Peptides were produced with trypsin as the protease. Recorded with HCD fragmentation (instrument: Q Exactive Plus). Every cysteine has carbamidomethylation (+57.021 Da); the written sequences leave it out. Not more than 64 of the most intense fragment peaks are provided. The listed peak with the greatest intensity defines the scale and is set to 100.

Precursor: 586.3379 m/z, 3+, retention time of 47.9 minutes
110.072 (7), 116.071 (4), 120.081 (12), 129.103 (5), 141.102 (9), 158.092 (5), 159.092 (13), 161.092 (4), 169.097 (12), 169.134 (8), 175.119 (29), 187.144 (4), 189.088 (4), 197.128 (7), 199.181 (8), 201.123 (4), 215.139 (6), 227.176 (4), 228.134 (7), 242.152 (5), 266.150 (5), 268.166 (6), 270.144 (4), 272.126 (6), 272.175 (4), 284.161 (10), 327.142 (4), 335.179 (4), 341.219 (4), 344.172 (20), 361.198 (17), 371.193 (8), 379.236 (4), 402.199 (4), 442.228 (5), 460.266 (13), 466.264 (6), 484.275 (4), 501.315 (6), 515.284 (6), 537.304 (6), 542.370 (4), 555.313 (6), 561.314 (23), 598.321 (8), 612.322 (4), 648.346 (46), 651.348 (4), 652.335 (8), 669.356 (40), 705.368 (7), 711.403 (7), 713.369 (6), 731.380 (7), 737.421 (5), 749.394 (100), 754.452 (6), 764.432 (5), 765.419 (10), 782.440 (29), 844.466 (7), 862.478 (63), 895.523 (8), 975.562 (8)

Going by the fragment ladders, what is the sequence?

Precursor neutral mass is 1755.992 Da (m/z 586.3379, charge state 3+).

The y ions, taken from the C-terminus, build up from water plus a proton (19.018):
y1 175.119: +156.101 = R
y2 361.198: +186.079 = W
y3 460.266: +99.068 = V
y4 561.314: +101.048 = T
y5 648.346: +87.032 = S
y6 749.394: +101.048 = T
y7 862.478: +113.084 = L/I
y8 975.562: +113.084 = L/I
Between the last y ion and the whole peptide (MH+): 781.44 = a gap of unknown composition

Take a proton (1.007) as the start and read the b series from the N-terminus:
b2 169.097: +168.090 = maybe A + P; order not shown
b3 268.166: +99.069 = V
b5 442.228: +174.062 = possibly S + S
b6 555.313: +113.085 = L/I
b7 669.356: +114.043 = N
b8 782.440: +113.084 = L/I
b9 895.523: +113.083 = L/I

That gives <168.090>V<174.062>LNLLLTSTVWR; these steps do not settle the rest. Read L as L or I.

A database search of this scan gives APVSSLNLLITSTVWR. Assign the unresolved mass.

AP weighs 168.090, for the gap of 168.090.
SS weighs 174.064, for the gap of 174.062.
Total: 1755.988 Da calculated, 1755.992 Da from the precursor.

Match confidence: 99%
Fragment matches:
- a(2), 141.102
- y(1)-NH3, 158.092
- imm(W), 159.092
- int TS-CO, 161.092
- b(2), 169.097
- int PV-CO, 169.134
- y(1), 175.119
- int IT-CO, 187.144
- int TS, 189.088
- int PV, 197.128
- int LL-CO, 199.181
- int SL, 201.123
- int IT, 215.139
- int LL, 227.176
- int LN, 228.134
- int PVS-H2O, 266.150
- b(3), 268.166
- int PVS, 284.161
- int LNL, 341.219
- y(2)-NH3, 344.172
- y(2), 361.198
- int PVSS, 371.193
- int SSLN, 402.199
- b(5), 442.228
- y(3), 460.266
- int PVSSL, 484.275
- b(6)-H2O, 537.304
- b(6), 555.313
- y(4), 561.314
- int PVSSLN, 598.321
- y(5), 648.346
- b(7)-H2O, 651.348
- b(7)-NH3, 652.335
- b(7), 669.356
- y(6)-H2O, 731.380
- y(6), 749.394
- b(8)-H2O, 764.432
- b(8)-NH3, 765.419
- b(8), 782.440
- y(7)-H2O, 844.466
- y(7), 862.478
- b(9), 895.523
- y(8), 975.562